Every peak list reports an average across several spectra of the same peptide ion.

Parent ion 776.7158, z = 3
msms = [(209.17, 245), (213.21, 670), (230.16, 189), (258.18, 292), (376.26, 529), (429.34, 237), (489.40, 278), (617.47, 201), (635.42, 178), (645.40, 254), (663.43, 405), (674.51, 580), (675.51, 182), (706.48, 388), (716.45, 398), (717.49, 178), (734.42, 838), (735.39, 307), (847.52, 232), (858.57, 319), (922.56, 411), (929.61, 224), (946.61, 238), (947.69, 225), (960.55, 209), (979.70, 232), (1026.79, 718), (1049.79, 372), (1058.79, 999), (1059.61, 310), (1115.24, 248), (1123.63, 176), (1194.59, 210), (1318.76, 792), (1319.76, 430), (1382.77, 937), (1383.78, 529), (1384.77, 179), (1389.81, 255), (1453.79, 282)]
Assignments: y(3) +TQK (376.26) | y(4) +L (489.40) | y(5) +Q (617.47) | y(6) +G (674.51) | y(8) +M[Oxidation]T (922.56) | y(12) (1382.77) | y(13) +A (1453.79) | y(17)++ (979.70) | y(19)++ +GT (1058.79) | y(19)+++ (706.48) | y(20)++ +L (1115.24) | b(2) +VL (213.21) | b(9) (946.61) | y(2)-NH3 (258.18) | a(8) or b(16)-H2O++ (847.52) | y(6) iso1 (675.51) | y(12) iso1 (1383.78)
Peptide matches:
1) VLGTFGYHAPEYAM[Oxidation]TGQLTQK (near certain, 99%)
Mods: oxidation on M14
Chemical formula: C105H158N26O32S
Residues whose order the peaks leave open: G3-T4, F5-H8, P10-A13, M14-T15, T19-K21

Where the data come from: Source organism: Zea mays. MS2 fragmentation method: HCD. Fragment m/z values are accurate only to about 0.5.